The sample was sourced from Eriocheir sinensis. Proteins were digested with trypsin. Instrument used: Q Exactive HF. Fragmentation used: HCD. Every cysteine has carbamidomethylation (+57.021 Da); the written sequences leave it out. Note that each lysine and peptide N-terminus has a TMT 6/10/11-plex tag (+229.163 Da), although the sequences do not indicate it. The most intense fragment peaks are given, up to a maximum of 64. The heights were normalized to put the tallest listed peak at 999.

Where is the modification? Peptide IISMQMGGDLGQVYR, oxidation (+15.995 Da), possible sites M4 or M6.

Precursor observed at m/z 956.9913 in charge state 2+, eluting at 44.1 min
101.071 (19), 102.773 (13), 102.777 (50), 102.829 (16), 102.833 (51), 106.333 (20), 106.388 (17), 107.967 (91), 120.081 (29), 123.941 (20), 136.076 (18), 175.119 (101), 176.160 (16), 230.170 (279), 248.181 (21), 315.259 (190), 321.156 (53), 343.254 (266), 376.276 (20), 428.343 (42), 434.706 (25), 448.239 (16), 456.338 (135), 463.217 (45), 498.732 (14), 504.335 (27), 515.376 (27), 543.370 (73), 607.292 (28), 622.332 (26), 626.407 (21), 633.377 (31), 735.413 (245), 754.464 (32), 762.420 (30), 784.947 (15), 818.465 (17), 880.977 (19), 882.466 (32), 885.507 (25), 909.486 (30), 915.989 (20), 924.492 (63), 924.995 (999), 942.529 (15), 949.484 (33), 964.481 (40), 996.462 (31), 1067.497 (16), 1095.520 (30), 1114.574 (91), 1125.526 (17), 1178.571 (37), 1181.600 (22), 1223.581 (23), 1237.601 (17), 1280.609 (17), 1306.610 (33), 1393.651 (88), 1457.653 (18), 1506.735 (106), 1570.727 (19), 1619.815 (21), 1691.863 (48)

M4 carries the modification: IISM(ox)QMGGDLGQVYR. b5 at 818.465, y10 at 1095.520 and y11 at 1223.581 can be explained by M4 but not by M6.

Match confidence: near certain, 99%
Marked peaks: {"924.995": "parent-CH4SO++", "230.170": "tag ion", "343.254": "b1", "735.413": "y6", "315.259": "a1", "456.338": "b2", "1506.735": "y14-CH4SO", "175.119": "y1", "1114.574": "b9-CH4SO", "1393.651": "y13-CH4SO", "543.370": "b3", "321.156": "y2-NH3", "428.343": "a2", "964.481": "y9", "1178.571": "b9", "1306.610": "y12-CH4SO", "754.464": "b5-CH4SO", "1095.520": "y10", "515.376": "a3", "622.332": "y5", "885.507": "b6-CH4SO", "1223.581": "y11", "626.407": "b4-CH4SO", "1570.727": "y14", "101.071": "imm Q", "136.076": "imm Y", "1457.653": "y13", "818.465": "b5", "942.529": "b7-CH4SO"}